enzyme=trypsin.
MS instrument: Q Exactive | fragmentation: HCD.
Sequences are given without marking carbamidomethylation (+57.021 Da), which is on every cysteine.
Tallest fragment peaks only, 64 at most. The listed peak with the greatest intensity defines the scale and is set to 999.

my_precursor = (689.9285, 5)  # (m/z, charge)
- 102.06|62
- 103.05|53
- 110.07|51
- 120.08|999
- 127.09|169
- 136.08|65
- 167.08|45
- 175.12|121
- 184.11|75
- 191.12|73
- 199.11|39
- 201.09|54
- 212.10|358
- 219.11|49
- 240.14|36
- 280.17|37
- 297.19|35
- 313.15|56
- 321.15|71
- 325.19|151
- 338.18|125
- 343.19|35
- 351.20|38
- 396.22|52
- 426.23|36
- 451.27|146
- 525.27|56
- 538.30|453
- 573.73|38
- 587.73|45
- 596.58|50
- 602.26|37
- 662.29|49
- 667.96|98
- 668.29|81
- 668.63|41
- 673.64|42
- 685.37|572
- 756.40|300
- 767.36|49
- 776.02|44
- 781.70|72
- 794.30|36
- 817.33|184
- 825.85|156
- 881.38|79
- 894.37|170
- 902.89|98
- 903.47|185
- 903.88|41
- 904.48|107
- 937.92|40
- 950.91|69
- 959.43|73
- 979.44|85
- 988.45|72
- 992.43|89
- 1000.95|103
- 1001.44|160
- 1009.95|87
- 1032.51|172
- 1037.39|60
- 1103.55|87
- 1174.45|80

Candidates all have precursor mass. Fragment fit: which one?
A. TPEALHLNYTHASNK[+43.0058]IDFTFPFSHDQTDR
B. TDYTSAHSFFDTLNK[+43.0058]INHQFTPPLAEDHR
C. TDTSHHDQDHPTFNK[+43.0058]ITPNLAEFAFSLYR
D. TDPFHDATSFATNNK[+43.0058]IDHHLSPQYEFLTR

TDTSHHDQDHPTFNK[+43.0058]ITPNLAEFAFSLYR, listed as C. Count of matched b and y ions: 2 for A, 1 for B, 21 for C and 1 for D.

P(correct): 90%
What each peak is: 175.12 y1; 338.18 y2; 451.27 y3; 538.30 y4; 685.37 y5; 343.19 y5++; 756.40 y6; 903.47 y7; 1032.51 y8; 1103.55 y9; 794.30 b7; 1037.39 b9; 1174.45 b10; 587.73 b10++; 817.33 b14++; 902.89 b15++; 602.26 b15+++; 959.43 b16++; 1009.95 b17++; 673.64 b17+++; 781.70 b20+++; 321.15 y2-NH3; 894.37 b15-NH3++; 950.91 b16-NH3++; 1000.95 b17-H2O++; 1001.44 b17-NH3++; 184.11 int PN-CO; 191.12 int FA-CO; 199.11 int PT; 201.09 int AE; 212.10 int PN; 219.11 int FA; 313.15 int TPN; 325.19 int PNL; 396.22 int PNLA; 426.23 int ITPN; 525.27 int PNLAE; 102.06 imm E; 110.07 imm H; 120.08 imm F; 136.08 imm Y